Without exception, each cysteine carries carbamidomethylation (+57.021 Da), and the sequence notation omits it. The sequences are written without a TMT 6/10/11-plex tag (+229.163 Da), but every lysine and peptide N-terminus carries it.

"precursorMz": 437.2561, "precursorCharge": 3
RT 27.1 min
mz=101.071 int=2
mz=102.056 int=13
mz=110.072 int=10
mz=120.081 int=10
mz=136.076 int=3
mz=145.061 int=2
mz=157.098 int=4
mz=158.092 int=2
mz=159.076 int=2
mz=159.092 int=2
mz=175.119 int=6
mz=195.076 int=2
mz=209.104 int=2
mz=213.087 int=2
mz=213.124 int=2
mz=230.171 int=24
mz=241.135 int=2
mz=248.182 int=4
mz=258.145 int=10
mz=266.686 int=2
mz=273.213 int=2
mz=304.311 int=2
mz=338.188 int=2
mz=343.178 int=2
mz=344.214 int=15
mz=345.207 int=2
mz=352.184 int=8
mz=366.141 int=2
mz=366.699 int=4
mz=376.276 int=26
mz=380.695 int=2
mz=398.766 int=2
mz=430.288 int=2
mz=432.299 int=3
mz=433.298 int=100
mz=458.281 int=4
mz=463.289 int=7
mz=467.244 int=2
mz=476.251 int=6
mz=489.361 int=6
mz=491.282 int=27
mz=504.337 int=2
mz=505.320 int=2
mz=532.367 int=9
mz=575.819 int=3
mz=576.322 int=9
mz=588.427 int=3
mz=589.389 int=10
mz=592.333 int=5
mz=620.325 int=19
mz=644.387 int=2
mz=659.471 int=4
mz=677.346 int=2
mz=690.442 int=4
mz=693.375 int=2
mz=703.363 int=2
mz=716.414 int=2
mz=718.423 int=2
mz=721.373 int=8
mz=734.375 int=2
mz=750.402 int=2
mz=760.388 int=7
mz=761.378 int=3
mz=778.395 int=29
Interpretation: NFETGVGK
Posterior probability: 99%
Modified residues: only the fixed ones
Molecular formula: C53[13C]8H98N12[15N]2O17
Explained intensity: 73%
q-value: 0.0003
Protein match: Carnitine O-palmitoyltransferase 2, mitochondrial (Cpt2, P18886)
Organism: Rattus norvegicus
Annotation:
mz=101.071 int=2 (none)
mz=102.056 int=13 (imm. E)
mz=110.072 int=10 (none)
mz=120.081 int=10 (imm. F)
mz=136.076 int=3 (none)
mz=145.061 int=2 (none)
mz=157.098 int=4 (internal GV)
mz=158.092 int=2 (none)
mz=159.076 int=2 (internal TG)
mz=159.092 int=2 (none)
mz=175.119 int=6 (none)
mz=195.076 int=2 (none)
mz=209.104 int=2 (none)
mz=213.087 int=2 (none)
mz=213.124 int=2 (none)
mz=230.171 int=24 (intact tag)
mz=241.135 int=2 (none)
mz=248.182 int=4 (none)
mz=258.145 int=10 (internal TGV)
mz=266.686 int=2 (y(3)++)
mz=273.213 int=2 (none)
mz=304.311 int=2 (none)
mz=338.188 int=2 (none)
mz=343.178 int=2 (none)
mz=344.214 int=15 (b(1))
mz=345.207 int=2 (none)
mz=352.184 int=8 (none)
mz=366.141 int=2 (none)
mz=366.699 int=4 (none)
mz=376.276 int=26 (y(1))
mz=380.695 int=2 (none)
mz=398.766 int=2 (none)
mz=430.288 int=2 (none)
mz=432.299 int=3 (none)
mz=433.298 int=100 (y(2))
mz=458.281 int=4 (none)
mz=463.289 int=7 (a(2))
mz=467.244 int=2 (none)
mz=476.251 int=6 (none)
mz=489.361 int=6 (none)
mz=491.282 int=27 (b(2))
mz=504.337 int=2 (none)
mz=505.320 int=2 (none)
mz=532.367 int=9 (y(3))
mz=575.819 int=3 (none)
mz=576.322 int=9 (none)
mz=588.427 int=3 (none)
mz=589.389 int=10 (y(4))
mz=592.333 int=5 (a(3))
mz=620.325 int=19 (b(3))
mz=644.387 int=2 (none)
mz=659.471 int=4 (none)
mz=677.346 int=2 (none)
mz=690.442 int=4 (y(5))
mz=693.375 int=2 (a(4))
mz=703.363 int=2 (b(4)-H2O)
mz=716.414 int=2 (none)
mz=718.423 int=2 (none)
mz=721.373 int=8 (b(4))
mz=734.375 int=2 (none)
mz=750.402 int=2 (a(5))
mz=760.388 int=7 (b(5)-H2O)
mz=761.378 int=3 (none)
mz=778.395 int=29 (b(5))

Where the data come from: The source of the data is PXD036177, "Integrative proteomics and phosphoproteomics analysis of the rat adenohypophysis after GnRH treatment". Derived from Rattus norvegicus. Sample conditions: material: adenohypophysis; multiplexed conditions: negative control and GnRH (gonadorelin) treated. Peptides were produced with trypsin as the protease. Instrument: Q Exactive HF, HCD.